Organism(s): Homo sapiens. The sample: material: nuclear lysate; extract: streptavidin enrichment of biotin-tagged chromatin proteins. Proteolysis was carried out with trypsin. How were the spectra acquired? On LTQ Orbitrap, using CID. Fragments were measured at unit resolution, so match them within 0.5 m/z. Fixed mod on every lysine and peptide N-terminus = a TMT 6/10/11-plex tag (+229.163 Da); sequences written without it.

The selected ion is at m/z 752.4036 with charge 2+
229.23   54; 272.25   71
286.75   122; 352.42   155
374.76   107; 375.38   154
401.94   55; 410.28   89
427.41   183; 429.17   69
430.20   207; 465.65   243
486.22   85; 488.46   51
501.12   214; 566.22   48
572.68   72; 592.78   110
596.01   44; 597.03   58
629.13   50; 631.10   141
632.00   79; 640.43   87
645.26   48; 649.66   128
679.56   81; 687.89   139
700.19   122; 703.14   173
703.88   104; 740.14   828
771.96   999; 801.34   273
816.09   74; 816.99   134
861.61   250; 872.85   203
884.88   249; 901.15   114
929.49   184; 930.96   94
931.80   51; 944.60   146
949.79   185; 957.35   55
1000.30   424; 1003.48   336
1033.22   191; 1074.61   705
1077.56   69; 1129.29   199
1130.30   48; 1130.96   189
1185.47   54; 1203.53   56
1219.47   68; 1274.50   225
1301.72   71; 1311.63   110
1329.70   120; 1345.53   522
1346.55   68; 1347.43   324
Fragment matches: y3 375.38 | b2 430.20 | y4-H2O 486.22 | b3 501.12 | b5 703.14 | y7 801.34 | b7 929.49 | b8 1000.30 | y9 1003.48 | y10 1074.61 | y11-H2O 1185.47 | y11 1203.53 | a11 1301.72 | b11-H2O 1311.63 | b11 1329.70
Peptide matches:
1. AEAMALLAEAER | secure
Mods: only the fixed ones
Chemical formula: C61[13C]4H111N16[15N]O21S
Calculated mass: 1502.7966 Da
Share of listed intensity explained: 29%
Organism: Homo sapiens
Neutral mass: 1502.793 Da